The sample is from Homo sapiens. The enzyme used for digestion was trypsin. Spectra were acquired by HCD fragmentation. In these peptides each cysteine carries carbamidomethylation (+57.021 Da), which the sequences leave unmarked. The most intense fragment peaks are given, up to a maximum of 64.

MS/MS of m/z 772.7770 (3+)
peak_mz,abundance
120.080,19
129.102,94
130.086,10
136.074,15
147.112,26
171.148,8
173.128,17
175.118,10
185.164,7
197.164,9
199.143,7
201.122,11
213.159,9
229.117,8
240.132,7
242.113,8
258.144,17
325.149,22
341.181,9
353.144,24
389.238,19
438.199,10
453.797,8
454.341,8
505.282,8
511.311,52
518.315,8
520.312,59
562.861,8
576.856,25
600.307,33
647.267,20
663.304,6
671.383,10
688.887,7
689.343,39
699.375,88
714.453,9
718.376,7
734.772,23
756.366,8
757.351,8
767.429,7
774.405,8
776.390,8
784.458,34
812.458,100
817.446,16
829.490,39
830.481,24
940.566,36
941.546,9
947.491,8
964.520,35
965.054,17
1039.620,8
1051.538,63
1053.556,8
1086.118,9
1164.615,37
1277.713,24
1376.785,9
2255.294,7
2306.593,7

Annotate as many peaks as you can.
F immonium = 120.080, y1-H2O = 129.102, y1-NH3 = 130.086, y1 = 147.112, internal SI-CO = 173.128, internal IV-CO = 185.164, internal SI = 201.122, internal IV = 213.159, internal DI = 229.117, y2-H2O = 258.144, y3 = 389.238, b10-H2O²⁺ = 511.311, b10²⁺ = 520.312, b11²⁺ = 576.856, b6 = 600.307, a7 = 671.383, y12²⁺ = 688.887, y6 = 689.343, b7 = 699.375, b8 = 812.458, y7 = 817.446, b10 = 1039.620, y9 = 1051.538, y10 = 1164.615, y11 = 1277.713, y12 = 1376.785

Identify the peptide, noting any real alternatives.
DRAGSIVLKVLISFKANDIEK (confidence 99%)

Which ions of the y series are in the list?
y1, y3, y6, y7, y9, y10, y11 and y12.